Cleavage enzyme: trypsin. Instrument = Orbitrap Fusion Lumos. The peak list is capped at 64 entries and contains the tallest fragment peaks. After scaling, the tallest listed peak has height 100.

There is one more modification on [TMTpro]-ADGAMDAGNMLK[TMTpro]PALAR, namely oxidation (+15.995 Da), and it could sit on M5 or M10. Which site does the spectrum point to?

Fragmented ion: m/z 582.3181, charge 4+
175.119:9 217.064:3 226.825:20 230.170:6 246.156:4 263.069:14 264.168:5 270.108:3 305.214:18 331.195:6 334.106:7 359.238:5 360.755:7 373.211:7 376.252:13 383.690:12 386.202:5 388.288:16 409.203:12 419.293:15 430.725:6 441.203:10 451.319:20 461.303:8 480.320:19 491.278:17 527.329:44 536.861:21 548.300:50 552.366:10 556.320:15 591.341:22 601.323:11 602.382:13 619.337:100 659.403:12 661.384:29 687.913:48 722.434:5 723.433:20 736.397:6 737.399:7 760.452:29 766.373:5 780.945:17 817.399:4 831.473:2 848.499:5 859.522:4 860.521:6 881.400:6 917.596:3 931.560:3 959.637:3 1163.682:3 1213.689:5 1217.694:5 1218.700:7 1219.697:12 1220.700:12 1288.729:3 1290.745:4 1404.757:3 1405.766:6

There is a fit between y10++ at 687.913, y11++ at 723.433 and y12++ at 780.945 and M5, and none between y10++ at 687.913, y11++ at 723.433 and y12++ at 780.945 and M10. Result: site M5, [TMTpro]-ADGAM[Oxidation]DAGNMLK[TMTpro]PALAR.

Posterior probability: 99%
Peak assignments:
175.12,y1
246.16,y2
263.07,internal-M[Oxidation]D
264.17,y5++
305.21,intact tag
334.11,internal-AM[Oxidation]D
359.24,y3
376.25,b1
480.32,y6++
491.28,b2
527.33,y5
536.86,y7++
548.30,b3
591.34,a4
601.32,b4-H2O
602.38,y8++
619.34,b4
659.40,y9++
687.91,y10++
723.43,y11++
766.37,b5
780.95,y12++
817.40,b6-CH4SO
881.40,b6
959.64,y6